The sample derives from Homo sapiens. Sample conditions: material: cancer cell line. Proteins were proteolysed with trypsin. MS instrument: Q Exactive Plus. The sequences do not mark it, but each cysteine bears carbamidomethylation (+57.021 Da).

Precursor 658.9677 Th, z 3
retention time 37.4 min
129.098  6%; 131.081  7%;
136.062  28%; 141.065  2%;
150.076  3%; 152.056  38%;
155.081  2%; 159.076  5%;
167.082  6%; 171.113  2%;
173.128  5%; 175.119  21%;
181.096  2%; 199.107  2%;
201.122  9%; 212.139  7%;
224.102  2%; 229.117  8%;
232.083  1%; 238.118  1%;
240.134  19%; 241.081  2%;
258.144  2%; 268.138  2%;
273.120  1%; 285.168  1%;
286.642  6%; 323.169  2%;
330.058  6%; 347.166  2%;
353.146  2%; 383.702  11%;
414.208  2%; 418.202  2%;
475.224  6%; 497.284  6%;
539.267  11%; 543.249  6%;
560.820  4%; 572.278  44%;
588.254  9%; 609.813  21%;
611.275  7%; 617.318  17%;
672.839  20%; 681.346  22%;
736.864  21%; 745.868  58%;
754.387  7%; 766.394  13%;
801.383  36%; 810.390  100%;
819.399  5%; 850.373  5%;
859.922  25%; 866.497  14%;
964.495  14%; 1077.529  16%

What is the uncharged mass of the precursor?
The value is 1973.881 Da, the product of (m/z − 1.00728) and 3.

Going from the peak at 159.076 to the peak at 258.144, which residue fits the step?
That is a gap of 99.068, so it matches valine (V) (residue mass 99.068).

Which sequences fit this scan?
{"GTVEEQRPPELS(+79.97)PGAGDR": "confident"}

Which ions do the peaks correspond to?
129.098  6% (?); 131.081  7% (a2);
136.062  28% (?); 141.065  2% (b2-H2O);
150.076  3% (?); 152.056  38% (?);
155.081  2% (int(PG)); 159.076  5% (b2);
167.082  6% (?); 171.113  2% (?);
173.128  5% (int(TV-CO)); 175.119  21% (y1);
181.096  2% (?); 199.107  2% (?);
201.122  9% (int(TV)); 212.139  7% (?);
224.102  2% (?); 229.117  8% (int(VE));
232.083  1% (?); 238.118  1% (y5++);
240.134  19% (b3-H2O); 241.081  2% (?);
258.144  2% (b3); 268.138  2% (?);
273.120  1% (y2-NH3); 285.168  1% (int(QR));
286.642  6% (y6++); 323.169  2% (?);
330.058  6% (?); 347.166  2% (y3);
353.146  2% (?); 383.702  11% (?);
414.208  2% (int(EQR)); 418.202  2% (y4);
475.224  6% (y5); 497.284  6% (?);
539.267  11% (y11-H3PO4++); 543.249  6% (int(EEQR));
560.820  4% (?); 572.278  44% (y6);
588.254  9% (y11++); 609.813  21% (b11-H2O++);
611.275  7% (?); 617.318  17% (y12-H3PO4++);
672.839  20% (?); 681.346  22% (y13-H3PO4++);
736.864  21% (?); 745.868  58% (y14-H3PO4++);
754.387  7% (y8-H3PO4); 766.394  13% (?);
801.383  36% (?); 810.390  100% (y15-H3PO4++);
819.399  5% (?); 850.373  5% (y15-H2O++);
859.922  25% (y16-H3PO4++); 866.497  14% (?);
964.495  14% (?); 1077.529  16% (y11-H3PO4)

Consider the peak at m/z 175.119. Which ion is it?
The identity of the m/z 175.119 peak is y1: the last residue (R), charge 1+.